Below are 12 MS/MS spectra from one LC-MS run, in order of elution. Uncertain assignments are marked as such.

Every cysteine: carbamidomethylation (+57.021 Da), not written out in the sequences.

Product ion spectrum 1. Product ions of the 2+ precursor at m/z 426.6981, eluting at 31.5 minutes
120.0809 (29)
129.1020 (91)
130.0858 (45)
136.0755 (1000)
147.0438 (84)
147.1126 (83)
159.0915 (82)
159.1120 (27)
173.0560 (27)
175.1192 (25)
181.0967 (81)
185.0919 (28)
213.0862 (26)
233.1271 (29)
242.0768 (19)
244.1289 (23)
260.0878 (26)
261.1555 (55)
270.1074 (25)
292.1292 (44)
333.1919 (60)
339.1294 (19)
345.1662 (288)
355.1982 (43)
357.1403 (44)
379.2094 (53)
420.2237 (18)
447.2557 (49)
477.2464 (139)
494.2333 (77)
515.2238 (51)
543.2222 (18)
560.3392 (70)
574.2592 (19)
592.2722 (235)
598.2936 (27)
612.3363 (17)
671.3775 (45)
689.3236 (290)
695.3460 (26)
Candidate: YPDGSWK [very high, 99%]
Mods: none | Calculated monoisotopic mass: 851.3814 Da | Error: +0.3 ppm | Protein's organism: Homo sapiens | Neutral mass: 851.382 Da | Specificity: one end was not made by the enzyme | Residues whose order the peaks leave open: none
Assigned peaks: 136.0755: Imm-Y | 689.3236: y6 | 345.1662: y6++ | 592.2722: y5 | 477.2464: y4 | 129.1020: y1-H2O | 147.1126: y1 | 159.0915: Imm-W | 333.1919: y2 | 130.0858: y1-NH3 | 357.1403: internal-PDGS | 233.1271: a2 | 185.0919: internal-PD-CO | 173.0560: internal-DG | 213.0862: internal-PD | 260.0878: internal-DGS | 270.1074: internal-PDG | 242.0768: internal-DGS-H2O | 574.2592: y5-H2O | 420.2237: y3 | 543.2222: internal-PDGSW

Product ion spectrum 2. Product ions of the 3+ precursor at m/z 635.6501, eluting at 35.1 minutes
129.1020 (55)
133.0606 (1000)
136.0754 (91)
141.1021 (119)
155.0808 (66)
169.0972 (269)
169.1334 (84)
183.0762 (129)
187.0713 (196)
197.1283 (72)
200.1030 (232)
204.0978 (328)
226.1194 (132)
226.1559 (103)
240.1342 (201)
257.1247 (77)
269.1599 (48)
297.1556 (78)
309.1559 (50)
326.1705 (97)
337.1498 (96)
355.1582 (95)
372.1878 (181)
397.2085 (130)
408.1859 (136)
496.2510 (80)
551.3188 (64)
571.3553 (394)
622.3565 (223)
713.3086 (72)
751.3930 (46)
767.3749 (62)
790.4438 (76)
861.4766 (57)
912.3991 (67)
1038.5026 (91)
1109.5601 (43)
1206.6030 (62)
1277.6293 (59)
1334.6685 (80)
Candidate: AQGPAASAEEPKPVEAPAAN [high, 90%]
Mods: none | Calculated monoisotopic mass: 1903.9276 Da | Error: +0.5 ppm | Protein's organism: Homo sapiens | Neutral mass: 1903.928 Da | Specificity: one end was not made by the enzyme | Residues whose order the peaks leave open: A1-Q2, P4-A6, S7-E10, P11-A16, P17-A18
Assigned peaks: 133.0606: y1 | 204.0978: y2 | 169.0972: internal-PA | 200.1030: b2 | 622.3565: internal-PKPVEA | 240.1342: internal-PAA | 187.0713: y2-NH3 | 372.1878: y4 | 408.1859: b5-NH3 | 226.1194: internal-GPA | 397.2085: internal-PVEA | 183.0762: b2-NH3 | 141.1021: internal-PA-CO | 226.1559: internal-PK | 326.1705: internal-PVE | 337.1498: b4-NH3 | 355.1582: y4-NH3 | 169.1334: internal-PV-CO | 496.2510: b6 | 297.1556: internal-GPAA | 257.1247: b3 | 197.1283: internal-PV | 912.3991: b10 | 155.0808: internal-GP | 551.3188: internal-PKPVE | 767.3749: b16++

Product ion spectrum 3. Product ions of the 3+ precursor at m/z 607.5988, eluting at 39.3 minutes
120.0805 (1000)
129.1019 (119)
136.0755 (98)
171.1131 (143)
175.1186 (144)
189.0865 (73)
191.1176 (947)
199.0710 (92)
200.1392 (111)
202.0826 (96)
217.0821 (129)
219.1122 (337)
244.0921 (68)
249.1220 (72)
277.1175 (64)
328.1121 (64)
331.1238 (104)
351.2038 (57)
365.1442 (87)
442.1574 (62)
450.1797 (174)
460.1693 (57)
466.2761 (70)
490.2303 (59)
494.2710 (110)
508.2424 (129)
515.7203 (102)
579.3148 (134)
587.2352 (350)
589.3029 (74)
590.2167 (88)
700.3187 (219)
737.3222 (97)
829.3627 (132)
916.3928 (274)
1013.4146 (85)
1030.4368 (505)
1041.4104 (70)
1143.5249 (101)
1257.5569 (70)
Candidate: AFESENINSEIHCDR [very high, 99%]
Mods: only the fixed ones | Calculated monoisotopic mass: 1819.7795 Da | Error: -2.7 ppm | Protein's organism: Homo sapiens | Neutral mass: 1819.775 Da | Specificity: one end was not made by the enzyme | Residues whose order the peaks leave open: A1-F2, S4-E5, C13-D14
Assigned peaks: 120.0805: Imm-F | 191.1176: a2 | 1030.4368: y8 | 587.2352: y4 | 219.1122: b2 | 916.3928: y7 | 700.3187: y5 | 450.1797: y3 | 175.1186: y1 | 829.3627: y6 | 217.0821: internal-ES | 331.1238: internal-SEN | 515.7203: y8++ | 1143.5249: y9 | 737.3222: y12++ | 202.0826: internal-NS | 199.0710: internal-ES-H2O | 1013.4146: y8-NH3 | 189.0865: internal-ES-CO | 249.1220: internal-FE-CO | 1257.5569: y10 | 244.0921: internal-EN | 277.1175: internal-FE | 460.1693: internal-ESEN

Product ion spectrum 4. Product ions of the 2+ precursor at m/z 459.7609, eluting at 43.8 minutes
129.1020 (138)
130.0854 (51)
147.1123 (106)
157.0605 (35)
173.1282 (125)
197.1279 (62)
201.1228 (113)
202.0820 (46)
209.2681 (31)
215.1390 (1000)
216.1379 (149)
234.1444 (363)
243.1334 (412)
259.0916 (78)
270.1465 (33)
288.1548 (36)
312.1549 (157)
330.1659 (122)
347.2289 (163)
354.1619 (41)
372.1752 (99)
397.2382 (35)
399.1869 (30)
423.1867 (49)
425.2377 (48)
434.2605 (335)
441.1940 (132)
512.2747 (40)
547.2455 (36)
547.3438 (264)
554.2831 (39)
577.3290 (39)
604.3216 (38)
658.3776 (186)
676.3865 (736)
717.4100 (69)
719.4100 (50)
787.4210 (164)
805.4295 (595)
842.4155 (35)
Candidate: LEELSLSK [very high, 99%]
Mods: none | Calculated monoisotopic mass: 917.5070 Da | Error: +0.3 ppm | Protein's organism: Homo sapiens | Neutral mass: 917.507 Da | Specificity: one end was not made by the enzyme | Residues whose order the peaks leave open: none
Assigned peaks: 215.1390: a2 | 676.3865: y6 | 805.4295: y7 | 243.1334: b2 | 234.1444: y2 | 434.2605: y4 | 547.3438: y5 | 658.3776: y6-H2O | 787.4210: y7-H2O | 347.2289: y3 | 312.1549: internal-ELS-H2O | 129.1020: y1-H2O | 173.1282: internal-LS-CO | 330.1659: internal-ELS | 201.1228: internal-LS | 147.1123: y1 | 372.1752: b3 | 259.0916: internal-EE | 130.0854: y1-NH3 | 354.1619: b3-H2O | 554.2831: b5-H2O | 288.1548: internal-SLS | 270.1465: internal-SLS-H2O

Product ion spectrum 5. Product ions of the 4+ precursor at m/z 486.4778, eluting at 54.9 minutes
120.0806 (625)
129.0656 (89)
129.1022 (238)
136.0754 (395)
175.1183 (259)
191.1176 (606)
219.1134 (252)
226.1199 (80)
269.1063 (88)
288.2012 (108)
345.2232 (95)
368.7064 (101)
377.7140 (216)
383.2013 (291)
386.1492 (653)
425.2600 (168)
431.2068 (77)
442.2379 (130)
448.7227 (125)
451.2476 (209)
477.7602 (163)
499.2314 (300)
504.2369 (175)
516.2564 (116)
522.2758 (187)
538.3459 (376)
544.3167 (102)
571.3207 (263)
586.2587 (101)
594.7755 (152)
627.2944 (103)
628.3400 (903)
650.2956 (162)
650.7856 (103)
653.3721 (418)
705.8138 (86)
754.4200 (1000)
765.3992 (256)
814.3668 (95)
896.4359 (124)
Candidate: CPQLQQYEMHGPEGLR [very high, 99%]
Mods: only the fixed ones | Calculated monoisotopic mass: 1941.8826 Da | Error: -0.2 ppm | Protein's organism: Homo sapiens | Neutral mass: 1941.882 Da | Specificity: one end was not made by the enzyme | Residues whose order the peaks leave open: C1-Q3, Y7-E8, P12-E13
Assigned peaks: 628.3400: y6 | 386.1492: b3 | 136.0754: Imm-Y | 499.2314: b4 | 383.2013: y7++ | 571.3207: y5 | 175.1183: y1 | 765.3992: y7 | 504.2369: y9-H2O++ | 650.2956: y11-NH3++ | 594.7755: y10++ | 448.7227: y8++ | 896.4359: y8 | 288.2012: y2 | 627.2944: b5 | 586.2587: y10-NH3++ | 345.2232: y3 | 269.1063: internal-MH | 226.1199: internal-PQ

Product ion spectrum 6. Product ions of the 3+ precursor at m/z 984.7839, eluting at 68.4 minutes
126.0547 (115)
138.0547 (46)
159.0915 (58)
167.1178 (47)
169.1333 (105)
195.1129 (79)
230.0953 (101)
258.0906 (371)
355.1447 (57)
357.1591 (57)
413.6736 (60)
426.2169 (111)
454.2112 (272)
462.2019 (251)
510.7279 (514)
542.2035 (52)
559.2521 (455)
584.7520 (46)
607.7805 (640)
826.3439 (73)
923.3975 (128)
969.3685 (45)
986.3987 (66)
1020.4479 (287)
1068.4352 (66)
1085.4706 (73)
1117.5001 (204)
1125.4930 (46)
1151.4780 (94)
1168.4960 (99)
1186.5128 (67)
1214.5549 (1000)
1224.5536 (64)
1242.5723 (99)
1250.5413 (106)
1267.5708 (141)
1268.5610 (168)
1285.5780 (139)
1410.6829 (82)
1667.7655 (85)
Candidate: unassigned
Neutral mass: 2951.330 Da

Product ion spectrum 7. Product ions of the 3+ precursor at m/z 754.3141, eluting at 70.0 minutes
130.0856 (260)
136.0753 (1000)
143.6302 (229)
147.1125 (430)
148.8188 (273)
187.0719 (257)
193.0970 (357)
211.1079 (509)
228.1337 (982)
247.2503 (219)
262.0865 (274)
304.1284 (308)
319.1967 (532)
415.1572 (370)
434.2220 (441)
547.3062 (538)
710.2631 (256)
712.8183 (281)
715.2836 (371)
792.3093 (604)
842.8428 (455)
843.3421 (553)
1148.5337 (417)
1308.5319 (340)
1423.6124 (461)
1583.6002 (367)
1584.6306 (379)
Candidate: VQEGYTCDCFD(-h2o)GYHLDTAK [moderate, 75%]; or VQEGYTCD(-h2o)CFDGYHLDTAK [very low, 5%]
Neutral mass: 2259.920 Da
Assigned peaks, assuming the first: 136.0753: Imm-Y | 228.1337: b2 | 792.3093: y13++ | 843.3421: y14++ 13C | 547.3062: y5 | 319.1967: y3 | 211.1079: b2-NH3 | 842.8428: y14++ | 434.2220: y4 | 147.1125: y1 | 1148.5337: y10 | 1583.6002: y13 | 262.0865: internal-TC | 130.0856: y1-NH3 | 187.0719: internal-EG

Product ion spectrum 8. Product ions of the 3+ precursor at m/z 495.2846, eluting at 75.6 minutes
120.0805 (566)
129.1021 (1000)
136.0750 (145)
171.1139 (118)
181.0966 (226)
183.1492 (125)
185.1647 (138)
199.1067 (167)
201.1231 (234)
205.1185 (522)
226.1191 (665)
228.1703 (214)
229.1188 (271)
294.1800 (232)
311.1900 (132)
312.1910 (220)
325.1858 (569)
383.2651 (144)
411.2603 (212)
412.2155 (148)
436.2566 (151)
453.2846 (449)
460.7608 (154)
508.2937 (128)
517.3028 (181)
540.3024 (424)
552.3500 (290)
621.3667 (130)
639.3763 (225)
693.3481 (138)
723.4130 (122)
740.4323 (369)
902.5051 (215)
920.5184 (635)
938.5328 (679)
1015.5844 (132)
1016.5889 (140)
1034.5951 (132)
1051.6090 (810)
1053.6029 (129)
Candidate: KVPQVSTPTLVEVS [very high, 99%]
Mods: none | Calculated monoisotopic mass: 1482.8294 Da | Error: +1.8 ppm | Neutral mass: 1482.832 Da | Specificity: one end was not made by the enzyme | Residues whose order the peaks leave open: K1-V2, P3-Q4, P8-T9, V11-E12, V13-S14
Assigned peaks: 1051.6090: b10 | 938.5328: b9 | 226.1191: internal-PQ | 920.5184: b9-H2O | 325.1858: internal-VPQ | 205.1185: y2 | 453.2846: b4 | 540.3024: internal-PTLVE | 740.4323: b7 | 552.3500: b5 | 229.1188: internal-VE | 201.1231: internal-VE-CO | 294.1800: internal-PTL-H2O | 181.0966: internal-TP-H2O | 639.3763: b6 | 312.1910: internal-PTL | 228.1703: b2 | 411.2603: internal-PTLV | 517.3028: b10-H2O++ | 199.1067: internal-TP | 460.7608: b9-H2O++ | 436.2566: b4-NH3 | 1034.5951: b10-NH3 | 311.1900: b6-H2O++ | 621.3667: b6-H2O | 723.4130: b7-NH3 | 171.1139: internal-TP-CO

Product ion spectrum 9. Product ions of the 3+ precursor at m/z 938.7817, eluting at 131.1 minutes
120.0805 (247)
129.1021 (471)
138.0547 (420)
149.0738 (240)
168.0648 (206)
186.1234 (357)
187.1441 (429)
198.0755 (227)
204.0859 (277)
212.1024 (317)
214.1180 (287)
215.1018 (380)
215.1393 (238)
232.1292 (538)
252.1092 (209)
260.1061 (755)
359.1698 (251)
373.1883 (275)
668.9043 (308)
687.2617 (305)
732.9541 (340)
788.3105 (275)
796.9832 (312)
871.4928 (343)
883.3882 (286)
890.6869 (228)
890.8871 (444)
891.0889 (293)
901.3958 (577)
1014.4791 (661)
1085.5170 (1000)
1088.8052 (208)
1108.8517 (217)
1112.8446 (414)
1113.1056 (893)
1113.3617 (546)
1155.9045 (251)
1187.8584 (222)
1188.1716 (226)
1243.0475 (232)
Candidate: GGHFCGATLIAPNFVMSAAHCVANVNV [high, 90%]
Mods: only the fixed ones | Calculated monoisotopic mass: 2813.3200 Da | Error: +1.2 ppm | Protein's organism: Homo sapiens | Neutral mass: 2813.323 Da | Specificity: one end was not made by the enzyme | Residues whose order the peaks leave open: G1-H3, F4-A7, P12-V25, N26-V27
Assigned peaks: 1085.5170: b11 | 1014.4791: b10 | 901.3958: b9 | 232.1292: y2 | 215.1018: y2-NH3 | 687.2617: b7 | 214.1180: y2-H2O | 883.3882: b9-H2O | 788.3105: b8 | 359.1698: internal-PNF | 120.0805: Imm-F | 252.1092: b3

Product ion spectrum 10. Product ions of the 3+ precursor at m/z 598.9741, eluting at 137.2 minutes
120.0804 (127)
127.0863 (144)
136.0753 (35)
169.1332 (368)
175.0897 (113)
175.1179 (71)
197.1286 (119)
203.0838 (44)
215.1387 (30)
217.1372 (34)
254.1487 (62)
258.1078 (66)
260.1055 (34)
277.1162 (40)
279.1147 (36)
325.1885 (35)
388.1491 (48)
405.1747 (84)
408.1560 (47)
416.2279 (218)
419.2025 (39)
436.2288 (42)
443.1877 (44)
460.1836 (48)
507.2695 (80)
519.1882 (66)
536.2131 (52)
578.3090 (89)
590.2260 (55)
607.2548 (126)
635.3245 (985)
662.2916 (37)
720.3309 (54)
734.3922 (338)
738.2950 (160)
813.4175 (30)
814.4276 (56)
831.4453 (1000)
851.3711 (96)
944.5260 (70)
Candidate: AMQEFMILPVGAANFR [very high, 99%]
Mods: none | Calculated monoisotopic mass: 1793.8957 Da | Error: +2.7 ppm | Protein's organism: Homo sapiens | Neutral mass: 1793.900 Da | Specificity: one end was not made by the enzyme | Residues whose order the peaks leave open: A1-M2, Q3-E4, N14-F15
Assigned peaks: 831.4453: y8 | 635.3245: y6 | 169.1332: internal-PV-CO | 734.3922: y7 | 416.2279: y8++ | 738.2950: b6 | 120.0804: Imm-F | 607.2548: b5 | 197.1286: internal-PV | 175.0897: a2 | 851.3711: b7 | 578.3090: y5 | 405.1747: internal-QEF | 507.2695: y4 | 175.1179: y1 | 944.5260: y9 | 258.1078: internal-QE | 254.1487: internal-PVG | 814.4276: y8-NH3 | 590.2260: b5-NH3 | 536.2131: internal-MQEF | 460.1836: b4 | 408.1560: internal-EFM | 203.0838: b2 | 436.2288: y3 | 277.1162: internal-EF | 419.2025: y3-NH3 | 279.1147: internal-FM | 325.1885: internal-PVGA | 260.1055: internal-MQ

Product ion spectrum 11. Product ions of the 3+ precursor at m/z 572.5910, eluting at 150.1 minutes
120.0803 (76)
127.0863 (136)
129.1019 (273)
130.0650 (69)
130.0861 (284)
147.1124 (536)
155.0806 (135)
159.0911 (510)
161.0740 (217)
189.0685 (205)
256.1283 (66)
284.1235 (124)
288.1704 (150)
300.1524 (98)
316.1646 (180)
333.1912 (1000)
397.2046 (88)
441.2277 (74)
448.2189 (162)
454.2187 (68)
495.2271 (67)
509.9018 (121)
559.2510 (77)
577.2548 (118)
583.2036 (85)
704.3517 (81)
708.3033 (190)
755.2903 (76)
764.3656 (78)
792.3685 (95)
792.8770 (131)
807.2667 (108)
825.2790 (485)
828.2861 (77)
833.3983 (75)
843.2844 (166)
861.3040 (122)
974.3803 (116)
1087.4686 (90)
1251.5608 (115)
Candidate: MGPTELLIEMEDWK, carrying an aluminium ion in place of three protons (+23.958 Da) at an undetermined site [high, 90%]
Protein's organism: Homo sapiens | Neutral mass: 1714.751 Da
Assigned peaks: 333.1912: y2 | 147.1124: y1 | 159.0911: Imm-W | 130.0861: y1-NH3 | 129.1019: y1-H2O | 161.0740: a2 | 189.0685: b2 | 708.3033: y5 | 316.1646: y2-NH3 | 843.2844: y6-H2O | 448.2189: y3 | 127.0863: internal-GP-CO | 155.0806: internal-GP | 792.8770: y13++ | 861.3040: y6 | 509.9018: y12+++ | 577.2548: y4 | 974.3803: y7 | 1087.4686: y8 | 764.3656: y12++ | 559.2510: y4-H2O | 256.1283: internal-GPT

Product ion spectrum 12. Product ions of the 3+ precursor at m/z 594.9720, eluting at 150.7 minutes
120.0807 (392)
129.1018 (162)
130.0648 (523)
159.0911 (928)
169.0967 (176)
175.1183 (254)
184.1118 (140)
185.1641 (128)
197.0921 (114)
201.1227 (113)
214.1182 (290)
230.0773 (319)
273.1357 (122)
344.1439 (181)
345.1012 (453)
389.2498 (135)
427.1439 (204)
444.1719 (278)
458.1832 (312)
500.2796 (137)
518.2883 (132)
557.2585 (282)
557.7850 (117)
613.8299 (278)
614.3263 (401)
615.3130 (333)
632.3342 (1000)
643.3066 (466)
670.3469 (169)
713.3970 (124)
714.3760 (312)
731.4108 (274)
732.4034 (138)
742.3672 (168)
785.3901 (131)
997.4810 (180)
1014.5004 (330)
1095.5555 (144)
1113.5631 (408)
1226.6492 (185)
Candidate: unassigned
Neutral mass: 1781.894 Da

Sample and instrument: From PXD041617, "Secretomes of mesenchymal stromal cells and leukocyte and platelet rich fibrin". This sample is of Homo sapiens origin. Conditions of this sample: material: L-PRF conditioned medium; extract: conditioned medium, 3 kDa ultrafiltration. Enzyme used for proteolysis: trypsin. Setup: LTQ Orbitrap Elite, HCD.